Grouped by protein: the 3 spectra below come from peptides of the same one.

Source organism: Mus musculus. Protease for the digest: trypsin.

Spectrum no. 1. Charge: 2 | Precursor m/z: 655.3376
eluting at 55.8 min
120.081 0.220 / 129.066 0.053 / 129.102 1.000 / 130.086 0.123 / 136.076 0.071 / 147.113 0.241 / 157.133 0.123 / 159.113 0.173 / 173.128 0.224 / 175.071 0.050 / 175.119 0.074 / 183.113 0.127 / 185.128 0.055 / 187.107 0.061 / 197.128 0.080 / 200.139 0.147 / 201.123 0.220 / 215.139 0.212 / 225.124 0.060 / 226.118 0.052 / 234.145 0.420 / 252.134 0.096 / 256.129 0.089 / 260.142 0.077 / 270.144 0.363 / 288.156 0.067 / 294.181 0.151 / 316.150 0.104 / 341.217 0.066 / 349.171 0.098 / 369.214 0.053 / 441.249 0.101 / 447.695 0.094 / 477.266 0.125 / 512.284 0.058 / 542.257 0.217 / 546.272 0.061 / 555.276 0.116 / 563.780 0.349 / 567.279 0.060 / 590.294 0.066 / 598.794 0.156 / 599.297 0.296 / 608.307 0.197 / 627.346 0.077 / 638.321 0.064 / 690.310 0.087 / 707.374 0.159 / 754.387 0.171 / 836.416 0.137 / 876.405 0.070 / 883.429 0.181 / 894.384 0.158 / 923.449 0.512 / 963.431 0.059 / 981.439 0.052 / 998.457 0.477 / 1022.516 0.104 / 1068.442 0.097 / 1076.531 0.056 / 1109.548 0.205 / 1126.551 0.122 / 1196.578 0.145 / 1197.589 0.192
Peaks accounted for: 129.102 -> y1-H2O, 923.449 -> y8, 234.145 -> y2, 270.144 -> b3-H2O, 147.113 -> y1, 173.128 -> a2, 201.123 -> b2, 1109.548 -> y10, 608.307 -> y5, 1197.589 -> y11 isotope, 707.374 -> y6, 598.794 -> y11^2, 1196.578 -> y11, 836.416 -> y7, 183.113 -> b2-H2O, 477.266 -> y4, 130.086 -> y1-NH3, 555.276 -> y10^2, 1022.516 -> y9, 316.150 -> internal-VSE, 349.171 -> y3, 288.156 -> b3, 590.294 -> y5-H2O, 546.272 -> y10-H2O^2, 1076.531 -> b10, 369.214 -> b4-H2O
Best hit: ISSVSEVMKDSK
P(correct): 99%

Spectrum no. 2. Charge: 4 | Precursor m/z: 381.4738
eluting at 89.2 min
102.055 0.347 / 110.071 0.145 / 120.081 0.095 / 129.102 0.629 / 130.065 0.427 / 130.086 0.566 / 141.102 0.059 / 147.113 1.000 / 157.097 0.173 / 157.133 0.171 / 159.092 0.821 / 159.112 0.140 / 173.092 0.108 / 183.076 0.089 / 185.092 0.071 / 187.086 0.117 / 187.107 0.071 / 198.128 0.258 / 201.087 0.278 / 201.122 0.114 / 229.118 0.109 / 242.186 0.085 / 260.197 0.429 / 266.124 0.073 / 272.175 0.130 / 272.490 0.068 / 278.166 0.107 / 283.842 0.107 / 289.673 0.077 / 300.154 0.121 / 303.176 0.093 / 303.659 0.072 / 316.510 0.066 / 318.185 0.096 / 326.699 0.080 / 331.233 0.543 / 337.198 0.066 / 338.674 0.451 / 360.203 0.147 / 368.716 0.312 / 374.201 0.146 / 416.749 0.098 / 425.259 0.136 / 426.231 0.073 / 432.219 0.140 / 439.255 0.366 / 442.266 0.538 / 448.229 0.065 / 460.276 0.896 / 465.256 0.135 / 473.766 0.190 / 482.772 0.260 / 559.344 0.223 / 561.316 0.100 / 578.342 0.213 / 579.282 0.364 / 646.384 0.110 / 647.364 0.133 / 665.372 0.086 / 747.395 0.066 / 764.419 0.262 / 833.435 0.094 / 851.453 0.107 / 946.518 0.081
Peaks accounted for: 147.113 -> y1, 460.276 -> y4, 159.092 -> W immonium, 129.102 -> y1-H2O, 130.086 -> y1-NH3, 331.233 -> y3, 442.266 -> y4-H2O, 260.197 -> y2, 439.255 -> b7^2, 102.055 -> E immonium, 201.087 -> internal-EA, 764.419 -> b6, 482.772 -> b8^2, 559.344 -> y5, 578.342 -> b5, 473.766 -> b8-H2O^2, 374.201 -> b6-NH3^2, 110.071 -> H immonium, 159.112 -> internal-SV-CO, 465.256 -> b4, 300.154 -> internal-VEA, 201.122 -> internal-LS, 229.118 -> internal-VE, 173.092 -> internal-EA-CO, 561.316 -> b5-NH3, 183.076 -> internal-EA-H2O, 242.186 -> y2-H2O, 946.518 -> b8-H2O, 289.673 -> b5^2, 266.124 -> internal-HQ, 187.107 -> internal-SV, 747.395 -> b6-NH3, 337.198 -> b3, 448.229 -> b4-NH3
Best hit: KAHQLWLSVEALK
P(correct): 99%

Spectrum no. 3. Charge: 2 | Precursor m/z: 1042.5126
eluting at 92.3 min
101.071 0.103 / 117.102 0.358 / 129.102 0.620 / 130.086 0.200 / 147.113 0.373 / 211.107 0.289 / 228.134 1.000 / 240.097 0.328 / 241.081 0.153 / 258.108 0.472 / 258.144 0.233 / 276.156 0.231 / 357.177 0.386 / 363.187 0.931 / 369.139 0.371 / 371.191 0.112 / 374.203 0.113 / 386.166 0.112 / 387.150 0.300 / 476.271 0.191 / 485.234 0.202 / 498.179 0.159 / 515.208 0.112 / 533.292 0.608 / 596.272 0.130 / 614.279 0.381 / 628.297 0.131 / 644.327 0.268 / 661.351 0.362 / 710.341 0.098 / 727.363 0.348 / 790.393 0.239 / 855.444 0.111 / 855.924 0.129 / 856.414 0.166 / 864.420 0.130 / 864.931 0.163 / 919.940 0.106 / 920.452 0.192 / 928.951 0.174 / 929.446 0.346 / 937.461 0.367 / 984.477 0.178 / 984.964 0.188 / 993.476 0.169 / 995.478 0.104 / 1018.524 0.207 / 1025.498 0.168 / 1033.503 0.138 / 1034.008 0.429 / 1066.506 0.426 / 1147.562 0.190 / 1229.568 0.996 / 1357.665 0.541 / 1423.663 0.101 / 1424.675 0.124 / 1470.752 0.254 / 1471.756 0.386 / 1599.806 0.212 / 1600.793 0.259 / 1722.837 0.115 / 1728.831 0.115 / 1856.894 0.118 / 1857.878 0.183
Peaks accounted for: 228.134 -> b2, 1229.568 -> y10, 363.187 -> y3, 129.102 -> y1-H2O, 533.292 -> y5, 1357.665 -> y11, 258.108 -> internal-QE, 1034.008 -> precursor-NH3^2, 1066.506 -> y9, 1471.756 -> y12 isotope, 357.177 -> b3, 614.279 -> b5, 147.113 -> y1, 369.139 -> internal-EQE-H2O, 937.461 -> y8, 661.351 -> y6, 727.363 -> b6, 929.446 -> y15^2 isotope, 240.097 -> internal-QE-H2O, 387.150 -> internal-EQE, 211.107 -> b2-NH3, 644.327 -> y6-NH3, 1470.752 -> y12, 790.393 -> y7, 258.144 -> y2-H2O, 276.156 -> y2, 1018.524 -> b8, 485.234 -> b4, 130.086 -> y1-NH3, 476.271 -> y4, 1147.562 -> b9, 928.951 -> y15^2, 1033.503 -> precursor-H2O^2, 864.420 -> y14^2, 596.272 -> b5-H2O, 1424.675 -> b11 isotope, 1856.894 -> y15, 515.208 -> internal-QEQE, 371.191 -> internal-QEL, 386.166 -> internal-QEQ, 919.940 -> y15-H2O^2, 101.071 -> Q immonium, 1423.663 -> b11, 710.341 -> b6-NH3
Best hit: VQEQELKYEFEQGLSEK
P(correct): 99%

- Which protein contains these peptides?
  MICOS complex subunit Mic60 (Immt, Q8CAQ8).

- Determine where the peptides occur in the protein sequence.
  ISSVSEVMKDSK (111-122), VQEQELKYEFEQGLSEK (499-515), KAHQLWLSVEALK (564-576).

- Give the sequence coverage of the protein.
  They account for 42 of the protein's 757 residues (6%).